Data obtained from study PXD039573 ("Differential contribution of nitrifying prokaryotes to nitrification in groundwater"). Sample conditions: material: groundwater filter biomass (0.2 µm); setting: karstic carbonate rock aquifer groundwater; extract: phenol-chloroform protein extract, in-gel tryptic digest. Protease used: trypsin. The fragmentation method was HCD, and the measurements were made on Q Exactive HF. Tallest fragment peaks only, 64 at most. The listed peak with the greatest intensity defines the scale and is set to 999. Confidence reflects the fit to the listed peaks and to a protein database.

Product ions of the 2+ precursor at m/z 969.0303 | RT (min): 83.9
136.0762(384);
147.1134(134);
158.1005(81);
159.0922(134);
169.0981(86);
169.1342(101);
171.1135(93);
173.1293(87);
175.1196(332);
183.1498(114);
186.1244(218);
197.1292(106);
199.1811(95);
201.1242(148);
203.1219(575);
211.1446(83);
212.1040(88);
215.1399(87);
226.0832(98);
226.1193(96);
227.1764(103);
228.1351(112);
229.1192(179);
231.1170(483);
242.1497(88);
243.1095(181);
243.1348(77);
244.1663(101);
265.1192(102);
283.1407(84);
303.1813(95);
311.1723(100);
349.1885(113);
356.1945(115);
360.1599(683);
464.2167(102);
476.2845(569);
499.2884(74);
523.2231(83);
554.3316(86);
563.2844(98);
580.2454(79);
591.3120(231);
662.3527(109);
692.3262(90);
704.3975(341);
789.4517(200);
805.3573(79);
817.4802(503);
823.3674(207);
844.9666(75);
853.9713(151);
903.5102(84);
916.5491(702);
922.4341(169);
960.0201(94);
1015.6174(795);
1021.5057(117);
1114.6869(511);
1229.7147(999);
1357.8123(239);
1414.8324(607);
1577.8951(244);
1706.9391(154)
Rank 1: MVEYGKDVVVLLDSITR
Match confidence: 0.99
Molecular formula: C86H145N21O27S
Monoisotopic mass: 1936.0339 Da
Matched intensity: 81%
Backbone bonds with an ion: 14 of 16
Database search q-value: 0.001
Observed mass: 1936.046 Da
Order not fixed by the main ion series: S14-T16
Interpreted peaks:
136.0762  Imm-Y
173.1293  int. SI-CO
175.1196  y1
186.1244  int. GK
197.1292  int. IT-H2O
199.1811  int. LL-CO
201.1242  int. SI
203.1219  a2
215.1399  int. IT
227.1764  int. LL
229.1192  int. VE
231.1170  b2
349.1885  int. YGK
360.1599  b3
464.2167  int. YGKD
476.2845  y4
523.2231  b4
580.2454  b5
591.3120  y5
704.3975  y6
789.4517  y14(2+)
805.3573  b7-H2O
817.4802  y7
823.3674  b7
844.9666  y15-H2O(2+)
853.9713  y15(2+)
903.5102  y16(2+)
916.5491  y8
922.4341  b8
960.0201  precursor-H2O(2+)
1015.6174  y9
1021.5057  b9
1114.6869  y10
1229.7147  y11
1357.8123  y12
1414.8324  y13
1577.8951  y14
1706.9391  y15